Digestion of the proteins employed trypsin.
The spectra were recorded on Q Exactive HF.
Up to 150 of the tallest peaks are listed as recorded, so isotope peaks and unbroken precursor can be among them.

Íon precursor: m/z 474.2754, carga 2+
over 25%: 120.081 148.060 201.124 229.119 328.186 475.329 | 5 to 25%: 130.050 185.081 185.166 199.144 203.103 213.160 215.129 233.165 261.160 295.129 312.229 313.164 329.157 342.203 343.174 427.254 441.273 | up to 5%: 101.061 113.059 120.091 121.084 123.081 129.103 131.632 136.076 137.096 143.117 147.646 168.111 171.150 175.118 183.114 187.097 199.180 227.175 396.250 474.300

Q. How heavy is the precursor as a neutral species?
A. Evaluating 2 × (m/z − 1.00728) gives 946.536 Da.

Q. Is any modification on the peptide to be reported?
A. Modifications to report: none.

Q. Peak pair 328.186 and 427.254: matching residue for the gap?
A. Gap 99.068: valine (V), residue mass 99.068.

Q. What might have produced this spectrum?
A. DLVVLLFE
Conf.: 95%

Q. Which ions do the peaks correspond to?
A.
mz,ion
120.081,Imm-F
121.084,Imm-F isotope
130.050,y1-H2O
148.060,y1
171.150,internal VV-CO
185.166,internal LV-CO
199.144,internal VV
199.180,internal LL-CO
201.124,a2
213.160,internal LV
227.175,internal LL
229.119,b2
233.165,internal LF-CO
261.160,internal LF
295.129,y2
312.229,internal LVV
328.186,b3
427.254,b4

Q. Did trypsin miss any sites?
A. It has none.

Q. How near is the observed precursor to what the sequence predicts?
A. The m/z should be 474.2760 in theory, so the error is -1.4 ppm.

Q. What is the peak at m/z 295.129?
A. The peak at m/z 295.129 is the ion y2, which here means the last 2 residues (FE), charge 1+.